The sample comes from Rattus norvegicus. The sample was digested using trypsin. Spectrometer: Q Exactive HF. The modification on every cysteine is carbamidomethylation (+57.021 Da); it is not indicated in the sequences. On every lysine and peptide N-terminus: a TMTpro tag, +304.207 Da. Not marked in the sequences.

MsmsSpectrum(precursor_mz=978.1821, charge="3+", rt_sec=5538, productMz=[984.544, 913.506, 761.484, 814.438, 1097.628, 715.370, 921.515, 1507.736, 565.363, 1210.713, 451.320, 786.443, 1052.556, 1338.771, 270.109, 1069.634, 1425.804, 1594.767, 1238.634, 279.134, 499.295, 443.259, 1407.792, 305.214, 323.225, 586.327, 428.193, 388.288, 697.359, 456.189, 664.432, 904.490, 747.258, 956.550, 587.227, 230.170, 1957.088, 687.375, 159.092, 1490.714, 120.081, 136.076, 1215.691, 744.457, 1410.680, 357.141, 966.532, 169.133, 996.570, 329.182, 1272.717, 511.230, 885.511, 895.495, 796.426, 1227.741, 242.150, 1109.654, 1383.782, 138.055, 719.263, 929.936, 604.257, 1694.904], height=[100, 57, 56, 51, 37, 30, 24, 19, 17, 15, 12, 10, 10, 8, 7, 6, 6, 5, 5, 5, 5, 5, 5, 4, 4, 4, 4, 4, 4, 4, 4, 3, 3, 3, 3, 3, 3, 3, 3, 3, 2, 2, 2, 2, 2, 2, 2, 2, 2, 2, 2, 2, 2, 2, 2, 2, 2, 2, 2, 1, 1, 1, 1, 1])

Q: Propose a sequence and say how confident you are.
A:
* GHSEVVAILQSPGDWMCPVNK - 99%

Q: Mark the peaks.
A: 984.544 b7+, 913.506 b6+, 761.484 y4+, 814.438 b5+, 1097.628 b8+, 715.370 b4+, 921.515 y5+, 1507.736 y10+, 565.363 y2+, 1210.713 b9+, 451.320 y1+, 786.443 a5+, 1052.556 y6+, 1338.771 b10+, 270.109 int PGD, 1069.634 a8+, 1425.804 b11+, 1594.767 y11+, 1238.634 y7+, 499.295 b2+, 1407.792 b11-H2O+, 305.214 whole tag, 586.327 b3+, 697.359 b4-H2O+, 456.189 int PGDW, 664.432 y3+, 904.490 y5-NH3+, 747.258 int PGDWMC, 956.550 a7+, 587.227 int PGDWM, 687.375 a4+, 159.092 immonium W, 1490.714 y10-NH3+, 744.457 y4-NH3+, 1410.680 y9+, 357.141 int SPGD, 966.532 b7-H2O+, 329.182 int LQS, 885.511 a6+, 895.495 b6-H2O+, 796.426 b5-H2O+, 242.150 int LQ, 1694.904 b14+

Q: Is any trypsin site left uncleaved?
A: No missed sites.

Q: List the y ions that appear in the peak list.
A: y1, y2, y3, y4, y5, y6, y7, y9, y10 and y11.

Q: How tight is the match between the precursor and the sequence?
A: The theoretical value, m/z 978.1817, yields a relative error of +0.4 ppm.

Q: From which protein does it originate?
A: E3 ubiquitin-protein ligase (Hectd1, D3ZLS5), residues 471 to 491.